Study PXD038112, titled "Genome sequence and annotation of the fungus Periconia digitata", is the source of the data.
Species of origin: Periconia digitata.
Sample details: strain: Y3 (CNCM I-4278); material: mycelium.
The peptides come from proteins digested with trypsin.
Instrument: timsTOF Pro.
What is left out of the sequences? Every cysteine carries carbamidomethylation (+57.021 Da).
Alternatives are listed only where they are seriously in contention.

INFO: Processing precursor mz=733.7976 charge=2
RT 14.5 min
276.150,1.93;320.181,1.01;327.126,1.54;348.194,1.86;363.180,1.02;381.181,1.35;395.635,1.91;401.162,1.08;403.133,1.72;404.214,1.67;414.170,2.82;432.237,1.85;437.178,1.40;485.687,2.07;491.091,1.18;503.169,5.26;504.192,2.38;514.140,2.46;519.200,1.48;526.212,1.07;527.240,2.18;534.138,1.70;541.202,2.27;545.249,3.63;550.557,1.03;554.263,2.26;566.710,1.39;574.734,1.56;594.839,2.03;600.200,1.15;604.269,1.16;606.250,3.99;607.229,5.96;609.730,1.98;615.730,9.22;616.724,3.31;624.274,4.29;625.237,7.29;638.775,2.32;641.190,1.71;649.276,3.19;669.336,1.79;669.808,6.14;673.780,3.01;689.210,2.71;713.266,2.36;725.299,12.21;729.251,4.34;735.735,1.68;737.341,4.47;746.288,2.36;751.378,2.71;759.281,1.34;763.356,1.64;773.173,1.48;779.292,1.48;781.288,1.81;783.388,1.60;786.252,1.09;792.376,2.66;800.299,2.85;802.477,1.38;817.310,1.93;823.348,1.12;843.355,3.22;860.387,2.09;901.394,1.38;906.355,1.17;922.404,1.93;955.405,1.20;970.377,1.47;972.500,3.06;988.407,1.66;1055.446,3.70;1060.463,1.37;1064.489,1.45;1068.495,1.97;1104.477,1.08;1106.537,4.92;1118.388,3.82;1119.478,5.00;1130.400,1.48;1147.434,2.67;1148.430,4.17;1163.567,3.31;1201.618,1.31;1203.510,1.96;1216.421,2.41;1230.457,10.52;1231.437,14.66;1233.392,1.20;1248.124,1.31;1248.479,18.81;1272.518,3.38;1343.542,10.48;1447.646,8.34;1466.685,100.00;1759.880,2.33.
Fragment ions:
320.181 → y3+ +TLS
792.376 → y8+
746.288 → b7+
817.310 → b8+ +A
1147.434 → b11+ +SDQ
1248.479 → b12+ +T
545.249 → y5-H2O+
1060.463 → y11-H2O+
729.251 → b7-NH3+
800.299 → b8-NH3+
1130.400 → b11-NH3+
1230.457 → b12-H2O+
1231.437 → b12-NH3+
1343.542 → b13-H2O+
725.299 → prec-NH3++
Ranked matches:
1. MEQNGDAASDQTLS, highly likely, 90%
Mods: none
Monoisotopic mass: 1465.5991 Da
Matched intensity: 23%
Bonds covered: 5 of 13